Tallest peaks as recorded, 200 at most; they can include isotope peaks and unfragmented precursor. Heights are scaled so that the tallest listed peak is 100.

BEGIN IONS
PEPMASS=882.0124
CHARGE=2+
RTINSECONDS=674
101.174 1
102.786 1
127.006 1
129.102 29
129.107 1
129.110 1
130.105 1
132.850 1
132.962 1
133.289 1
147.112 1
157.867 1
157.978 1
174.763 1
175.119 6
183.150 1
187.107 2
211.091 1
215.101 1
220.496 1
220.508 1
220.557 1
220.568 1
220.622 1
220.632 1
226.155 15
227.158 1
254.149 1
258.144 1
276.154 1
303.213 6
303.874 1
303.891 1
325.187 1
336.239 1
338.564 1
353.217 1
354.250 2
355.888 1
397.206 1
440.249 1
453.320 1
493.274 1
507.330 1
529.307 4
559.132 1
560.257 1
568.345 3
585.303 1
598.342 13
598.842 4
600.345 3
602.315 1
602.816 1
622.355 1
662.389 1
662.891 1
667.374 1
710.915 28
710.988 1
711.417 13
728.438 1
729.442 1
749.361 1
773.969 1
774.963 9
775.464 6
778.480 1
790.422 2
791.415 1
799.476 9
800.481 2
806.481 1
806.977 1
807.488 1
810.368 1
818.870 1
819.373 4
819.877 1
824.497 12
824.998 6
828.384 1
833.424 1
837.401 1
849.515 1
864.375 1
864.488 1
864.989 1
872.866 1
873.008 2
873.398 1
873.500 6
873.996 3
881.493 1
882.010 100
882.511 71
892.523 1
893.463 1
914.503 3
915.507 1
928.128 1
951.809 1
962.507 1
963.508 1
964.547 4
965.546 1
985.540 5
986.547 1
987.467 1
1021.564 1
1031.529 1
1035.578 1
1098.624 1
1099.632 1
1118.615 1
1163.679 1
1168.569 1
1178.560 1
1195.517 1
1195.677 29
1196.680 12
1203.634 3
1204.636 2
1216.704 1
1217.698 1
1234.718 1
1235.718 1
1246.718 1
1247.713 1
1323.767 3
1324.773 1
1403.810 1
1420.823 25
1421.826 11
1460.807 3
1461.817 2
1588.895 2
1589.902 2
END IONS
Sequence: DVKPKPIADAKAPEKR (prob. 0.99)
Mods: none
Mass error: +0.1 ppm
Explained intensity: 86%
Backbone bonds with an ion: 14 of 15
Species: Homo sapiens
Peak labels: 882.010 is parent++; 882.511 is parent++ iso1; 1195.677 is y11; 710.915 is y13++; 1420.823 is y13; 226.155 is KP internal; 711.417 is y13++ iso1; 598.342 is y11++; 1196.680 is y11 iso1; 824.497 is y15++; 1421.826 is y13 iso1; 799.476 is y7; 774.963 is y14++; 175.119 is y1; 873.500 is parent-NH3++; 303.213 is y2; 824.998 is y15++ iso1; 775.464 is y14++ iso1; 985.540 is y9; 598.842 is y11++ iso1; 529.307 is y4; 964.547 is b9; 873.996 is parent-NH3++ iso1; 1460.807 is b14; 600.345 is y5; 1323.767 is y12; 914.503 is y8; 568.345 is b5; 1588.895 is b15; 800.481 is y7 iso1; 354.250 is KPK internal; 1461.817 is b14 iso1; 187.107 is a2; 1589.902 is b15 iso1; 873.008 is parent-H2O++; 1324.773 is y12 iso1; 440.249 is b4; 662.389 is y12++; 778.480 is b7; 965.546 is b9 iso1; 622.355 is PKPIAD internal; 1098.624 is y10; 1234.718 is b12; 728.438 is y6; 1216.704 is b12-H2O; 1235.718 is b12 iso1; 227.158 is KP internal iso1; 493.274 is y9++; 849.515 is b8; 986.547 is y9 iso1; 662.891 is y12++ iso1; 1403.810 is y13-NH3; 1035.578 is b10; 507.330 is PKPIA internal; 215.101 is b2; 915.507 is y8 iso1; 1163.679 is b11; 453.320 is VKPK internal; 258.144 is EK internal; 1099.632 is y10 iso1; 729.442 is y6 iso1; 397.206 is PIAD internal; 325.187 is b3-H2O; 1217.698 is b12-H2O iso1

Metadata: This one is from Homo sapiens. Cleaved with trypsin. MS/MS on Q Exactive, fragmentation by HCD.